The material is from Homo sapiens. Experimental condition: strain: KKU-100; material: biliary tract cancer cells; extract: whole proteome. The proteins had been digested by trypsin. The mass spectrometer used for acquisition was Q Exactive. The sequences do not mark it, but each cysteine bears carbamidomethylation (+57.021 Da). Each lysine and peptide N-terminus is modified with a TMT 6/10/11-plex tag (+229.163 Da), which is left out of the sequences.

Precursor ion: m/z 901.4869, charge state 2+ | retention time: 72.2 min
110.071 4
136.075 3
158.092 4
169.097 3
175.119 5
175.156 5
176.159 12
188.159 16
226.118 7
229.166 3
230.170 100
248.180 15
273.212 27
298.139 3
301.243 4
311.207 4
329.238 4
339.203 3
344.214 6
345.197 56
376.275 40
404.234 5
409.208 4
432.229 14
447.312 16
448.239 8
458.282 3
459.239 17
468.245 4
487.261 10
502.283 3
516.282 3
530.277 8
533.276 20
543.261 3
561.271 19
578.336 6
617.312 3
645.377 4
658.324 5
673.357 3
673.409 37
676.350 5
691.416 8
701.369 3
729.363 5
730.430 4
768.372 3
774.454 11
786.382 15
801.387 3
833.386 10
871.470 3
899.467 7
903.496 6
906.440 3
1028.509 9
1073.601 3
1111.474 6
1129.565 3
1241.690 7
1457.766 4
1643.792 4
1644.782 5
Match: N[Deamidated]SEPAGLETPEAK
Match probability: 99%
Close rivals: none
Mass error: +4.5 ppm; Intensity explained: 64%; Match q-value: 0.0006; Protein: Bifunctional glutamate/proline--tRNA ligase (EPRS1, P07814); Neutral mass: 1800.959 Da
Interpreted peaks:
| m/z | ion |
|---|---|
| 169.097 | PA internal |
| 226.118 | PAG internal |
| 230.170 | cleaved tag |
| 298.139 | EPA internal |
| 339.203 | PAGL internal |
| 345.197 | b1 |
| 376.275 | y1 |
| 404.234 | a2 |
| 432.229 | b2 |
| 447.312 | y2 |
| 468.245 | PAGLE internal |
| 533.276 | a3 |
| 543.261 | b3-H2O |
| 561.271 | b3 |
| 658.324 | b4 |
| 673.409 | y4 |
| 701.369 | a5 |
| 729.363 | b5 |
| 768.372 | b6-H2O |
| 774.454 | y5 |
| 786.382 | b6 |
| 871.470 | a7 |
| 899.467 | b7 |
| 903.496 | y6 |
| 1028.509 | b8 |
| 1073.601 | y8 |
| 1129.565 | b9 |
| 1241.690 | y10 |
| 1457.766 | y12 |